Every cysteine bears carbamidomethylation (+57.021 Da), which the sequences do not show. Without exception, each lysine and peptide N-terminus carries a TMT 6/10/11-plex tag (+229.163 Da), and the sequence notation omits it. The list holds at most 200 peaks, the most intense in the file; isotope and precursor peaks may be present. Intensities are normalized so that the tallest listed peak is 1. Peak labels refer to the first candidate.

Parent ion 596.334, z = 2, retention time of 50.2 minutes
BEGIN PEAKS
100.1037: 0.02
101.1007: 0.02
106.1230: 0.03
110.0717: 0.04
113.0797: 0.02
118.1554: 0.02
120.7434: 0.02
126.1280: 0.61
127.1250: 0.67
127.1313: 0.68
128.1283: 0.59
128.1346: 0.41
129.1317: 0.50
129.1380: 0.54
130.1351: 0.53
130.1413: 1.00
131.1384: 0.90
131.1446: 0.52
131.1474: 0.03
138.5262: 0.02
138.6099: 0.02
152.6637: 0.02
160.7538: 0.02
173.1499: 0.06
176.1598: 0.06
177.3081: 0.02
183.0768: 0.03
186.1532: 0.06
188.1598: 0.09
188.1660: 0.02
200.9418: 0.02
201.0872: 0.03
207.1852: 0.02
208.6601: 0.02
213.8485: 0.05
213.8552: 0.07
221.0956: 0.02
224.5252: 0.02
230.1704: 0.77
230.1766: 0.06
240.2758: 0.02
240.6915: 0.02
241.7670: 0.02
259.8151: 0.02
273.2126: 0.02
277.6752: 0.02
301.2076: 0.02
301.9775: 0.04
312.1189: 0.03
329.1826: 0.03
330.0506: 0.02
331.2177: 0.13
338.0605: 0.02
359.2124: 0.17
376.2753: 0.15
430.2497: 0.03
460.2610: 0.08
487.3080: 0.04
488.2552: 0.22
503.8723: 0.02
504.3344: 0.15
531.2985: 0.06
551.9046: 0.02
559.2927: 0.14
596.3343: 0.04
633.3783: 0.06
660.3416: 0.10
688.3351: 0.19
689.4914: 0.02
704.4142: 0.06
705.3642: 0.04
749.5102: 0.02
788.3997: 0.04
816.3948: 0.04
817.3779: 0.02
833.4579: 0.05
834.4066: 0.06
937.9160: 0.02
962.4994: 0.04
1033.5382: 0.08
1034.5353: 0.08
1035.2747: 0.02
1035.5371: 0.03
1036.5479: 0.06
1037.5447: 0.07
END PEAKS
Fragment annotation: 376.2753 [y1], 504.3344 [y3], 633.3783 [y4], 704.4142 [y5], 833.4579 [y6], 359.2124 [b1], 488.2552 [b2], 559.2927 [b3], 688.3351 [b4], 816.3948 [b6], 487.3080 [y3-NH3], 331.2177 [a1], 460.2610 [a2], 531.2985 [a3], 660.3416 [a4], 788.3997 [a6], 596.3343 [parent^2], 230.1704 [cleaved tag], 126.1280 [tag reporter], 127.1250 [tag reporter], 127.1313 [tag reporter], 128.1283 [tag reporter], 128.1346 [tag reporter], 129.1317 [tag reporter], 129.1380 [tag reporter], 130.1351 [tag reporter], 130.1413 [tag reporter], 131.1384 [tag reporter], 131.1446 [tag reporter], 131.1474 [tag reporter]
Rank 1: EEAEAGK [45%]; EEEAAGK [30%]
Two adjacent residues could be the other way round.
Precursor neutral mass: 1190.653 Da

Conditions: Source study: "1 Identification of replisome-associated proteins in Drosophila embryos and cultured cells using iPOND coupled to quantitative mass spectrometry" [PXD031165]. The biological material was derived from Drosophila melanogaster. The peptides result from digestion with trypsin. Fragmentation was carried out by HCD.